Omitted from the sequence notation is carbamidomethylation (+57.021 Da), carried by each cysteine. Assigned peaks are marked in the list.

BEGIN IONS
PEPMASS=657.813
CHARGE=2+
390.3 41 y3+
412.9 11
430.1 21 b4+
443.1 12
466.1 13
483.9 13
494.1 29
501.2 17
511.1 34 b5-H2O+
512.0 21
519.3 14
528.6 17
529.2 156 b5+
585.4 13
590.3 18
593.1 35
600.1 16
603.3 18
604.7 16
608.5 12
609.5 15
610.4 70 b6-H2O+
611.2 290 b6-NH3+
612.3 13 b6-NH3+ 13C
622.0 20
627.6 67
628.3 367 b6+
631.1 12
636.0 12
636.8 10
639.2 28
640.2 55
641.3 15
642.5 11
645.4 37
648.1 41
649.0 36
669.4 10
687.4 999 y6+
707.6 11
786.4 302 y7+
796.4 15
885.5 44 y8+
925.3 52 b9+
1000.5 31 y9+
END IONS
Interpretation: ANEDVVPAETNR [near certain, 99%]
Molecular formula: C53H87N17O22
Calculated monoisotopic mass: 1313.6212 Da
Bonds covered: 5 of 11
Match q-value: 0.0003
Protein: Os02g0101100 protein (Os02g0101100, B9F1N3)
Position in protein: 359-370
Species: Oryza sativa
Order taken from the database: A1-E3, P7-E9, T10-R12

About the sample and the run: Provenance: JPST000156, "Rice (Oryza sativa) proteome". This one is from Oryza sativa. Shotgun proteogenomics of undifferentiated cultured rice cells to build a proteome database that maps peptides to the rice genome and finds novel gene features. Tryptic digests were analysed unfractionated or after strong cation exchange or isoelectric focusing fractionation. Experimental condition: material: undifferentiated cultured cells; extract: tryptic digest; fraction: IEF fraction 1. Peptides were produced with trypsin as the protease. The data come from LTQ Orbitrap. Fragments were measured at unit resolution, so match them within 0.5 m/z.